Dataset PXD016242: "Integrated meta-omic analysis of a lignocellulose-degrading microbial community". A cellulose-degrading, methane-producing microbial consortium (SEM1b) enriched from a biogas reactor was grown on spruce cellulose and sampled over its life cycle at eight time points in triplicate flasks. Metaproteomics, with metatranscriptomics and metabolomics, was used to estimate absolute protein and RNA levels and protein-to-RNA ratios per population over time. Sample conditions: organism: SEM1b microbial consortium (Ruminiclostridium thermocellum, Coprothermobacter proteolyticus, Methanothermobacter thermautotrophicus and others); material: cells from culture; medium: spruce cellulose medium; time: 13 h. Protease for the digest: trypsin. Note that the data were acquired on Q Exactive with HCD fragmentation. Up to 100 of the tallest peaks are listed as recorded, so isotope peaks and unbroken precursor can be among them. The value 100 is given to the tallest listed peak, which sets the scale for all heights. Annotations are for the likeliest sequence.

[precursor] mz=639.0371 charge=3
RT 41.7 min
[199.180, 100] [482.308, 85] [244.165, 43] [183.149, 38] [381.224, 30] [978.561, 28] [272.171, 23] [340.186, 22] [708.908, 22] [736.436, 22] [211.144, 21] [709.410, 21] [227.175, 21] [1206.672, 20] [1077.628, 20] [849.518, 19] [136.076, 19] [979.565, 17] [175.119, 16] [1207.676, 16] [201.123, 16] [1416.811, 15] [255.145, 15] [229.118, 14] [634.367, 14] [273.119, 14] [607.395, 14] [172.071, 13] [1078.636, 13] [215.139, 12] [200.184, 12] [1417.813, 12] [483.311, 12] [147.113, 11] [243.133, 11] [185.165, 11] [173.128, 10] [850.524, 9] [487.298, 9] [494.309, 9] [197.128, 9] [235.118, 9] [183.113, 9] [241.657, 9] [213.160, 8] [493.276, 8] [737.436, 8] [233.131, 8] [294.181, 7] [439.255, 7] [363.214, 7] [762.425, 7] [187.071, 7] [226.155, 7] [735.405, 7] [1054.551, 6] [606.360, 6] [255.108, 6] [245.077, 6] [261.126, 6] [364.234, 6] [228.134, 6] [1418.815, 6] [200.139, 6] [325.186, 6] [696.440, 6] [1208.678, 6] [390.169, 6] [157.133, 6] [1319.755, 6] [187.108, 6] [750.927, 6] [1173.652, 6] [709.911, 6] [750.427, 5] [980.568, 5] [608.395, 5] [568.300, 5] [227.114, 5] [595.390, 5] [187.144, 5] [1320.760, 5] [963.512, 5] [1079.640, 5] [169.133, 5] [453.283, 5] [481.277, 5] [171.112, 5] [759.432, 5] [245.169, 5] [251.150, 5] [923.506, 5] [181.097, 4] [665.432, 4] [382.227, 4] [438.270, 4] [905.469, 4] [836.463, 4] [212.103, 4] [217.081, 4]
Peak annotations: 147.113 = y1 +K | 244.165 = y2 +P | 381.224 = y3 +H | 494.309 = y4 +L | 607.395 = y5 +L | 736.436 = y6 +E | 849.518 = y7 +I | 978.561 = y8 +E | 1077.628 = y9 +V | 1206.672 = y10 +Q[+0.9840] | 1319.755 = y11 +I | 1416.811 = y12 +P | 708.908 = y12(2+) | 759.432 = y13(2+) +T | 227.175 = b2 +LI | 836.463 = b15(2+) | 226.155 = y2-H2O | 363.214 = y3-H2O | 750.427 = y13-H2O(2+) | 481.277 = b5-H2O | 199.180 = a2 | 255.108 = internal GNT-H2O | 273.119 = internal GNT | 340.186 = internal PIQ[+0.9840] | 364.234 = internal LLH | 439.255 = internal PIQ[+0.9840]V | 493.276 = internal ELLH | 568.300 = internal PIQ[+0.9840]VE | 200.184 = a2+i | 245.169 = y2+i | 382.227 = y3+i | 608.395 = y5+i | 709.410 = y12(2+)+i | 709.911 = y12(2+)+2i | 737.436 = y6+i | 750.927 = y13-H2O(2+)+i | 850.524 = y7+i | 979.565 = y8+i | 980.568 = y8+2i | 1078.636 = y9+i | 1079.640 = y9+2i | 1207.676 = y10+i | 1208.678 = y10+2i | 1320.760 = y11+i | 1417.813 = y12+i | 1418.815 = y12+2i
Proposed sequence: LIGNTPIQ[+0.9840]VEIELLHPK (confidence 99%)
Calculated mass: 1914.0826 Da
Error: +3.6 ppm
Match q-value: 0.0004
Protein: Homoserine O-acetyltransferase (metAA, A3DGI7)
Position in protein: 57-73
Residues whose order the peaks leave open: G3-N4